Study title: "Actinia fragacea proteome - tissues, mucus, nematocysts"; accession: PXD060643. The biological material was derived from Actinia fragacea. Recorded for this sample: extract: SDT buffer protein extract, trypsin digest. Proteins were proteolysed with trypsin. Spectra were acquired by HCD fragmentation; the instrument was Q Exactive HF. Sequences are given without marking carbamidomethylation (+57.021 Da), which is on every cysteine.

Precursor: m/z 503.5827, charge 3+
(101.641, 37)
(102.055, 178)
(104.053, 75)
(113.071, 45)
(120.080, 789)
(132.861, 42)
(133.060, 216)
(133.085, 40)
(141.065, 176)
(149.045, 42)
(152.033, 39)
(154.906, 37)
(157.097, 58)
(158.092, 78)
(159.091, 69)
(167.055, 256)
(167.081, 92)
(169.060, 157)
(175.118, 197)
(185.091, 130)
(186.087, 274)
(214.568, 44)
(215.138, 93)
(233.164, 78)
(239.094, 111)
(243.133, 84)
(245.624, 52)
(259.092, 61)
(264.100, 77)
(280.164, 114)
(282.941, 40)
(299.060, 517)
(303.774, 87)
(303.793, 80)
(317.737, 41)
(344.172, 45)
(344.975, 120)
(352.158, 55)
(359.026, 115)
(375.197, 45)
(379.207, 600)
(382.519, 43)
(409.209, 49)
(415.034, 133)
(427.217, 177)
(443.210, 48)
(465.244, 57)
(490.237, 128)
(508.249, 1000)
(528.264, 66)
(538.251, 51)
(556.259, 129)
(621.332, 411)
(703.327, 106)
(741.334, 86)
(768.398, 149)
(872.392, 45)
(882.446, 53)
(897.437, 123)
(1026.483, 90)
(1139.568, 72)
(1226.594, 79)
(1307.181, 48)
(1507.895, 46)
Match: ANPSLEEFIEGFR
Confidence: very high
Could also be: none
Chemical formula: C68H101N17O22; Error: -2.9 ppm; Explained intensity: 63%; Cleavages seen: 10 of 12; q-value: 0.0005; From protein: Myosin-2 essential light chain-like (LOC116297489, A0A6P8I212); Residues: 77-89; Precursor neutral mass: 1507.726 Da
Peak identities:
102.055 → imm. E
120.080 → imm. F
157.097 → int(PS-CO)
158.092 → a2
167.081 → int(PS-H2O)
169.060 → b2-NH3
175.118 → y1
185.091 → int(PS)
186.087 → b2
215.138 → int(LE-CO)
243.133 → int(LE)
245.624 → y4-H2O 2+
259.092 → int(EE)
352.158 → b4-H2O
379.207 → y3
427.217 → int(PSLE)
465.244 → b5-H2O
490.237 → y4-H2O
508.249 → y4
556.259 → int(PSLEE)
621.332 → y5
703.327 → int(PSLEEF)
741.334 → b7
768.398 → y6
897.437 → y7
1026.483 → y8
1139.568 → y9
1226.594 → y10